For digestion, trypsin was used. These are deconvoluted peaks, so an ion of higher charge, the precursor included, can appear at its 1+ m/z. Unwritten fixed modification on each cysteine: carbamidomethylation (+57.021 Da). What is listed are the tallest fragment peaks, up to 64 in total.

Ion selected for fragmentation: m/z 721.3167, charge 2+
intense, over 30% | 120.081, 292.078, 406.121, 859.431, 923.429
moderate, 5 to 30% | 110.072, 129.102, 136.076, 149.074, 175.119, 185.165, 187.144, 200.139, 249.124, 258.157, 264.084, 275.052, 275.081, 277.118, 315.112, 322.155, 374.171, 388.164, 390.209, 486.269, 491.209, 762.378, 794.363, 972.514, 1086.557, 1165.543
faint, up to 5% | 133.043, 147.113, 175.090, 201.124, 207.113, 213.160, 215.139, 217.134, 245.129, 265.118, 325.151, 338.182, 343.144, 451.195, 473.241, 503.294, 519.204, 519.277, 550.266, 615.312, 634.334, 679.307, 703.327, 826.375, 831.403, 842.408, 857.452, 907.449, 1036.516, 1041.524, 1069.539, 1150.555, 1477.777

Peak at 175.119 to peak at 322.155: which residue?
The difference is 147.036, which corresponds to methionine (M) with oxidation, residue mass 147.035.

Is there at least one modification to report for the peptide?
Yes. Reportable: oxidation on M10.

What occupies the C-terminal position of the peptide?
Residue: arginine (R).

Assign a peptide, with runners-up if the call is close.
MCNLPFEVEM[Oxidation]R
Confidence in the match: 99%
Competing matches: none close

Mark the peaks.
120.081 -> Imm-F, 133.043 -> Imm-C(cam), 175.119 -> y1, 258.157 -> y2-CH4SO, 264.084 -> a2, 292.078 -> b2, 322.155 -> y2, 374.171 -> internal PFE, 388.164 -> internal CNL, 406.121 -> b3, 451.195 -> y3, 473.241 -> internal PFEV, 486.269 -> y4-CH4SO, 491.209 -> a4, 519.204 -> b4, 550.266 -> y4, 615.312 -> y5-CH4SO, 679.307 -> y5, 762.378 -> y6-CH4SO, 826.375 -> y6, 859.431 -> y7-CH4SO, 923.429 -> y7, 972.514 -> y8-CH4SO, 1036.516 -> y8, 1086.557 -> y9-CH4SO, 1150.555 -> y9